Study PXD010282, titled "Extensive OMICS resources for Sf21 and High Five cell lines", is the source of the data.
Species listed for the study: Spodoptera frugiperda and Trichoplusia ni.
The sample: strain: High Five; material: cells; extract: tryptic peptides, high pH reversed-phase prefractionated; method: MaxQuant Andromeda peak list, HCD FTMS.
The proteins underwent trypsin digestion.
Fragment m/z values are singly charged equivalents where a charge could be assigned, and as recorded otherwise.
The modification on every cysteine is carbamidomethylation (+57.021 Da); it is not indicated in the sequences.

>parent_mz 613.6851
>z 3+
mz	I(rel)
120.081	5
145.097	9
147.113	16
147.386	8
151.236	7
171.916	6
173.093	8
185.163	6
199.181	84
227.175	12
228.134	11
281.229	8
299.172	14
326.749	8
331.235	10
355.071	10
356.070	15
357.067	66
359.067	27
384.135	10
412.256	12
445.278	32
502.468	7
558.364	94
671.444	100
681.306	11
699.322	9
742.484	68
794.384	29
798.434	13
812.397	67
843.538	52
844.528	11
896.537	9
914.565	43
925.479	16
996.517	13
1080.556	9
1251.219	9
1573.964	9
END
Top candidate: LIDMHTTIATAILNAIK, 99%
Formula: C82H143N21O24S
Share of listed intensity explained: 75%
Bond coverage: 10 of 16
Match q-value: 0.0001
From protein: Protein sly1 homolog (LOC113497207, A0A7E5VWE7)
Protein positions: 382-398
Neutral mass: 1838.033 Da
Fragment annotation: 145.097 (int AT-CO), 147.113 (y1), 173.093 (int AT), 199.181 (a2), 227.175 (b2), 228.134 (int LN), 299.172 (int LNA), 331.235 (y3), 384.135 (int DMH), 412.256 (int AILN), 445.278 (y4), 558.364 (y5), 671.444 (y6), 742.484 (y7), 794.384 (b7-H2O), 798.434 (y15-NH3²⁺), 812.397 (b7), 843.538 (y8), 914.565 (y9), 925.479 (b8), 996.517 (b9)